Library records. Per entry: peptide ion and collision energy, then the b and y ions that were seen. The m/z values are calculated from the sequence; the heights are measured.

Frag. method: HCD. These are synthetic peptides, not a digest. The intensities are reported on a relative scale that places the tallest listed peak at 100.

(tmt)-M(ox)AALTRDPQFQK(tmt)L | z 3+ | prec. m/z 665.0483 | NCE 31
377.206	12	b1
382.747	3	y4^2
445.260	6	b6^2
448.243	4	b2
489.360	15	y2
495.303	15	y6^2
502.773	100	b7^2
519.280	4	b3
552.816	2	y7^2
615.329	3	b9^2
617.418	16	y3
630.867	9	y8^2
632.364	9	b4
681.391	5	y9^2
688.863	2	b10^2
733.412	2	b5
737.933	5	y10^2
752.893	1	b11^2
764.487	11	y4
773.451	10	y11^2
808.970	24	y12^2
892.545	2	y5
989.598	41	y6
1004.540	2	b7
1104.625	2	y7

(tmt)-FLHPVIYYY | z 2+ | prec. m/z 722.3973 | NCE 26
182.081	2	y1
345.145	15	y2
362.721	5	b4^2
412.255	57	b5^2
468.797	100	b6^2
490.323	5	b2
508.208	4	y3
550.329	90	b7^2
621.292	3	y4
627.382	43	b3
631.860	30	b8^2
724.434	2	b4
817.413	6	y6
823.503	22	b5
936.587	20	b6
1099.650	9	b7

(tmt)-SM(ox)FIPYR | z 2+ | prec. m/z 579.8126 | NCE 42
175.119	73	y1
317.202	17	b1
338.182	5	y2
435.235	27	y3
464.238	12	b2
548.319	100	y4
611.306	13	b3
695.388	10	y5
724.390	5	b4
821.443	1	b5

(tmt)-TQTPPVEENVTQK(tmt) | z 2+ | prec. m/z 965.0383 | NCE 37
331.218	41	b1
376.276	48	y1
459.276	91	b2
504.334	30	y2
560.324	100	b3
605.382	51	y3
636.854	4	y9^2
657.377	3	b4
685.380	43	y10^2
704.450	15	y4
818.493	21	y5
853.498	12	b6
947.536	22	y6
982.541	14	b7
1076.578	20	y7
1111.583	10	b8
1175.647	7	y8
1225.626	14	b9
1272.700	28	y9
1324.695	8	b10
1369.752	79	y10
1425.742	5	b11
1470.800	8	y11
1553.801	4	b12
1598.859	2	y12

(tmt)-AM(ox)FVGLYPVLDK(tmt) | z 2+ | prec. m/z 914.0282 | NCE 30
301.207	23	b1
376.276	100	y1
448.243	15	b2
491.303	22	y2
595.311	15	b3
604.387	16	y3
694.380	25	b4
751.401	10	b5
800.508	90	y5
864.485	28	b6
963.571	52	y6
1027.548	21	b7
1076.655	7	y7
1133.677	31	y8
1232.745	9	y9
1451.781	10	b11

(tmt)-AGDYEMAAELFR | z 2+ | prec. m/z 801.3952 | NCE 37
175.119	85	y1
301.207	35	b1
322.187	10	y2
358.229	100	b2
435.271	37	y3
473.256	90	b3
564.314	6	y4
635.351	8	y5
636.319	14	b4
706.388	17	y6
765.362	75	b5
837.429	33	y7
896.402	41	b6
966.471	15	y8
967.439	43	b7
1038.476	34	b8
1129.535	89	y9
1167.519	59	b9
1244.562	7	y10
1280.603	16	b10
1301.583	30	y11